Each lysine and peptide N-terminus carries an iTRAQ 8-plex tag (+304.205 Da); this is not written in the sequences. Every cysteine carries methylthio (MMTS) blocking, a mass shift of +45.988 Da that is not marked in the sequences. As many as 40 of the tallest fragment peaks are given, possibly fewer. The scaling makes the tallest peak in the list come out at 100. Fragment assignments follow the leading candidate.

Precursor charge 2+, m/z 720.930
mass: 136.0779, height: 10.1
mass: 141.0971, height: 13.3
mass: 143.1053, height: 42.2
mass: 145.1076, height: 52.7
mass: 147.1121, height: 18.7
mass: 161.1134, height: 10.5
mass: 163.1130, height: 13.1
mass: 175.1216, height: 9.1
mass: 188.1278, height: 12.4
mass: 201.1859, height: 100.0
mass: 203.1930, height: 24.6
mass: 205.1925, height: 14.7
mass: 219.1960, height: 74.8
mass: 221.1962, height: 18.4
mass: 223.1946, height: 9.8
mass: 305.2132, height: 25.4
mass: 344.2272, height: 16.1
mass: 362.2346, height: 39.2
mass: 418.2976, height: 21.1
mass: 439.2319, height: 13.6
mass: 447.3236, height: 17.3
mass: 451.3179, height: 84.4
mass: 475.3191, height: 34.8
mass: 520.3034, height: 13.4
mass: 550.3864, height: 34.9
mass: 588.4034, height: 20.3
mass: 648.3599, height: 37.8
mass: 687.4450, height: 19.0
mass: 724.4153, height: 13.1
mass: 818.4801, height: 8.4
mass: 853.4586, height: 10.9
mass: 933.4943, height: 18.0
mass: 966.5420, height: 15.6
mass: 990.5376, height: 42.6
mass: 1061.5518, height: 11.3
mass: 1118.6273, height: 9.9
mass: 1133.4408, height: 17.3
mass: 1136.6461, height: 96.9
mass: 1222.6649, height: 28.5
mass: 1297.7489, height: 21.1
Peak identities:
451.3179 → y1 +K
724.4153 → y4 +TGD
853.4586 → y5 +E
966.5420 → y6 +L
362.2346 → b1 +G
475.3191 → b2 +L
588.4034 → b3 +L
990.5376 → b7
447.3236 → a2
305.2132 → cleaved tag
Rank 1: GLLETGDK [99%]
Calculated mass: 1439.8445 Da
Explained intensity: 28%
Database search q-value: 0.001
Order taken from the database: T5-D7

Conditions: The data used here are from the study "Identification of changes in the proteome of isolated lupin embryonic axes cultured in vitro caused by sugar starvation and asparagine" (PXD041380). Species in the dataset: Lupinus albus and Lupinus mutabilis. Conditions of this sample: material: embryonic axes; time: 96 h in vitro culture; medium: Heller medium. The protease used was trypsin. Spectra were acquired on Q Exactive.